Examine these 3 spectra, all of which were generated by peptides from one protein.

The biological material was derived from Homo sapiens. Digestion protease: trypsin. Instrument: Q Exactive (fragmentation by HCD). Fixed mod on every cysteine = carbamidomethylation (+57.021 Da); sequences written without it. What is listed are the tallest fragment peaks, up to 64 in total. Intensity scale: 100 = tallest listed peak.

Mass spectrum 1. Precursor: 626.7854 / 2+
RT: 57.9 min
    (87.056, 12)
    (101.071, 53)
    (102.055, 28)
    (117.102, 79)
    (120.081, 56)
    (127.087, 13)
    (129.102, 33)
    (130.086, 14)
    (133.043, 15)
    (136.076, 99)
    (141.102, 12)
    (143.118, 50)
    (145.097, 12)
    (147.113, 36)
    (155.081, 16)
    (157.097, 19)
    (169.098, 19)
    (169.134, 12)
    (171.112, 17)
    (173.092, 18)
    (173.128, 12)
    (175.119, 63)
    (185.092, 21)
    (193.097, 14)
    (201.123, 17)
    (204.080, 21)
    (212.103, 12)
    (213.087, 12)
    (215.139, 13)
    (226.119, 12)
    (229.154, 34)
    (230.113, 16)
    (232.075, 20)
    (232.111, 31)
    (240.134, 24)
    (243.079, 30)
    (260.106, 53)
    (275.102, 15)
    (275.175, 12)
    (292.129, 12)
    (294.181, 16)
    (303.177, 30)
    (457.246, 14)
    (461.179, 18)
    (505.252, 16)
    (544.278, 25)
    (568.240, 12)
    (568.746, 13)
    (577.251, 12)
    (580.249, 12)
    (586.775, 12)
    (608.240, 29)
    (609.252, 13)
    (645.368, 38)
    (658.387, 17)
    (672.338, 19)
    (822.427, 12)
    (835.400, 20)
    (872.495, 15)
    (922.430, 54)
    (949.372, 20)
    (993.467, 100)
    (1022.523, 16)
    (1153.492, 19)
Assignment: VCASYQSYFK
Probability: 0.99
Explained peaks: 101.071 [imm. Q] | 120.081 [imm. F] | 129.102 [y1-H2O] | 130.086 [y1-NH3] | 133.043 [imm. C(cam)] | 136.076 [imm. Y] | 147.113 [y1] | 232.111 [a2] | 260.106 [b2] | 294.181 [y2] | 457.246 [y3] | 544.278 [y4] | 568.240 [y9-H2O++] | 568.746 [y9-NH3++] | 577.251 [y9++] | 672.338 [y5] | 835.400 [y6] | 922.430 [y7] | 993.467 [y8] | 1153.492 [y9]

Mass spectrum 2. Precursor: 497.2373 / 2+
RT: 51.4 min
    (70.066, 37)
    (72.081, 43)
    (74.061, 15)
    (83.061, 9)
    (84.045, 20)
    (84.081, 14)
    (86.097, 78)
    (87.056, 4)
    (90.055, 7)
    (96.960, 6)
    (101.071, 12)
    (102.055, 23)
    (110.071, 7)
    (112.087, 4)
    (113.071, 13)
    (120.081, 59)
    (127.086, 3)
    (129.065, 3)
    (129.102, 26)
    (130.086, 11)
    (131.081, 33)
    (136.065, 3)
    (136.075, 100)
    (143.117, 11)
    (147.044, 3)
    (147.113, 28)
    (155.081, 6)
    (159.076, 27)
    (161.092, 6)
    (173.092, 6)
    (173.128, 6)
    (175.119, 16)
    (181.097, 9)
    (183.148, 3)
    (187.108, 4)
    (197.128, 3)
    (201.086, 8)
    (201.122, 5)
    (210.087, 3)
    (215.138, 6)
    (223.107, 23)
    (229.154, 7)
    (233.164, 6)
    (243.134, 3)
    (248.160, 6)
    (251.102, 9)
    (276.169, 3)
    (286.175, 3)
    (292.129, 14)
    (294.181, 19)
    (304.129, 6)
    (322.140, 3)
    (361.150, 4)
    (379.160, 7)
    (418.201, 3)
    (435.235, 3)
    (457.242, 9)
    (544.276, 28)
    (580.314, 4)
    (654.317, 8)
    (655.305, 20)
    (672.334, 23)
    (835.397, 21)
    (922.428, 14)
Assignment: ASYQSYFK
Probability: 0.99
Explained peaks: 84.045 [imm. Q-NH3] | 84.081 [imm. K-NH3] | 101.071 [imm. Q] | 120.081 [imm. F] | 129.102 [y1-H2O] | 130.086 [y1-NH3] | 131.081 [a2] | 136.075 [imm. Y] | 147.113 [y1] | 159.076 [b2] | 223.107 [SY-CO internal] | 251.102 [SY internal] | 276.169 [y2-H2O] | 292.129 [YQ internal] | 294.181 [y2] | 304.129 [b3-H2O] | 322.140 [b3] | 361.150 [SYQ-H2O internal] | 379.160 [SYQ internal] | 418.201 [y6++] | 457.242 [y3] | 544.276 [y4] | 654.317 [y5-H2O] | 655.305 [y5-NH3] | 672.334 [y5] | 835.397 [y6] | 922.428 [y7]

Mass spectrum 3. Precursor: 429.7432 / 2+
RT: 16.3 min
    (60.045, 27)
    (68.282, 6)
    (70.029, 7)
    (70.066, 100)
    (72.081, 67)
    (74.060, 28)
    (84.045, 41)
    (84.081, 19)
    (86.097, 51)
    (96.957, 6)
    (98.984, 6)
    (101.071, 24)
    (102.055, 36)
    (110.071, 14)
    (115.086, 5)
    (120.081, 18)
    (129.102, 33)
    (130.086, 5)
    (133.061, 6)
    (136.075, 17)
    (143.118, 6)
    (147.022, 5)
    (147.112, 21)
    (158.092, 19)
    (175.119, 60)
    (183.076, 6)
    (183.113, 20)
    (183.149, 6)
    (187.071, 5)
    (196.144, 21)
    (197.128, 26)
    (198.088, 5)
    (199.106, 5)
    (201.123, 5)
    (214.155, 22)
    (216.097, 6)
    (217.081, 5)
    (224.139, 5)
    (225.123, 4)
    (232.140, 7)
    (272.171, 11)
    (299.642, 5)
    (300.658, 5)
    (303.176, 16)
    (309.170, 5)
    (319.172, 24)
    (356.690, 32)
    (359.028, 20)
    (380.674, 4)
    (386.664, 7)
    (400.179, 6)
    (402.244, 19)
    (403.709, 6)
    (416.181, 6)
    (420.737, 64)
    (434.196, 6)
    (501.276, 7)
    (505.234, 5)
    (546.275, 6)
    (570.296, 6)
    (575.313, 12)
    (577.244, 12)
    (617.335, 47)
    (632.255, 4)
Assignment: QLSQVQR
Probability: 0.95
Explained peaks: 60.045 [imm. S] | 72.081 [imm. V] | 84.045 [imm. Q-NH3] | 86.097 [imm. L/I] | 101.071 [a1] | 158.092 [y1-NH3] | 175.119 [y1] | 214.155 [a2] | 224.139 [b2-H2O] | 225.123 [b2-NH3] | 300.658 [y5-NH3++] | 303.176 [y2] | 309.170 [y5++] | 402.244 [y3] | 420.737 [p-H2O++] | 617.335 [y5]

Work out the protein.
Keratin, type I cuticular Ha3-I (KRT33A, O76009).

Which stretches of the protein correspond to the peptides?
VCASYQSYFK (99-108), ASYQSYFK (101-108), QLSQVQR (310-316).

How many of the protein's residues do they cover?
Of 404 residues, they cover 17 (4%).